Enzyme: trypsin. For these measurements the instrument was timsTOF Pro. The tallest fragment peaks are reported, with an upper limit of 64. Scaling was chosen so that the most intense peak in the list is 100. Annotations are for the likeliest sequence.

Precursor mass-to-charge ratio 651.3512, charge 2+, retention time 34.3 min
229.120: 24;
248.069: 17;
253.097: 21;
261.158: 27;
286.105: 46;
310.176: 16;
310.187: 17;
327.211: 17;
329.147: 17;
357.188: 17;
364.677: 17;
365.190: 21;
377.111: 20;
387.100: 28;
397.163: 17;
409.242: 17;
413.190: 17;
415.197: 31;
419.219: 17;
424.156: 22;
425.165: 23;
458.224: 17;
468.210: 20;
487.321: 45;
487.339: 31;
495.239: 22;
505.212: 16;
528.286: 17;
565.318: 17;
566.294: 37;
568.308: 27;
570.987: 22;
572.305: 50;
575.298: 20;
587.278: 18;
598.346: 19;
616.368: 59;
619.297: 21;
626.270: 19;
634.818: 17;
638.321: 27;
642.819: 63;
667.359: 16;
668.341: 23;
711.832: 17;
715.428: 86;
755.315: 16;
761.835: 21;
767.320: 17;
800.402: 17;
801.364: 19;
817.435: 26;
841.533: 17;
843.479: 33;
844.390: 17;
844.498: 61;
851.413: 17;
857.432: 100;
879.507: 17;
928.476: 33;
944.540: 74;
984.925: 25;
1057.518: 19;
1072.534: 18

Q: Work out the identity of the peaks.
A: 261.158 = y2 +NK, 487.321 = y4 +LL, 616.368 = y5 +E, 715.428 = y6 +V, 843.479 = y7 +Q, 944.540 = y8 +T, 229.120 = b2 +VE, 587.278 = b5 +ETQ, 928.476 = b8 +VEL, 598.346 = y5-H2O, 528.286 = y9-H2O++, 458.224 = internal-ETQV

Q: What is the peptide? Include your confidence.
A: VEETQVELLNK - secure

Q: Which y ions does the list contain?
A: y2, y4, y5, y6, y7 and y8.